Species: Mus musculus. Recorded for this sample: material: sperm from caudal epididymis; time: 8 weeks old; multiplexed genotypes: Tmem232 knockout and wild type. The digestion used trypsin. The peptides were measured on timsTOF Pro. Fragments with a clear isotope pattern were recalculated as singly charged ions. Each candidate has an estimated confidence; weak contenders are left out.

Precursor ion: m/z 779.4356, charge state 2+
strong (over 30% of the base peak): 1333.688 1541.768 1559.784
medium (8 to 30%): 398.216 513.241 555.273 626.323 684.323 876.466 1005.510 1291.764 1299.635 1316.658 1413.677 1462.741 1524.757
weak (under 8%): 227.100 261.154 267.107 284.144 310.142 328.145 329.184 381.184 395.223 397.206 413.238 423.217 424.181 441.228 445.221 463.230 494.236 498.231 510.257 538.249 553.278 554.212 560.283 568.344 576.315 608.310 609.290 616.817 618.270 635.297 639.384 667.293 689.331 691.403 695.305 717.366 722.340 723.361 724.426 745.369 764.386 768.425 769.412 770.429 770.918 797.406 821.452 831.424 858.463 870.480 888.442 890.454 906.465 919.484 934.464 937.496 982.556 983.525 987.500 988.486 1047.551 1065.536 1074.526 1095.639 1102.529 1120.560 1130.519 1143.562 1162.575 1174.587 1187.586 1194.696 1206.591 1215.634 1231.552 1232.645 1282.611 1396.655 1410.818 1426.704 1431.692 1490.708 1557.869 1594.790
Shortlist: {"EHPVLLTEAPLNPK": "likely, 80%"}
Measured neutral mass: 1556.857 Da
Marked peaks: 267.11: b2, 445.22: b4-H2O, 463.23: b4, 568.34: y5, 576.32: b5, 639.38: y6, 768.43: y7, 770.43: parent-H2O 2+, 770.92: parent-NH3 2+, 919.48: b8, 982.56: y9, 1095.64: y10, 1194.70: y11, 1291.76: y12, 1410.82: y13-H2O, 1557.87: parent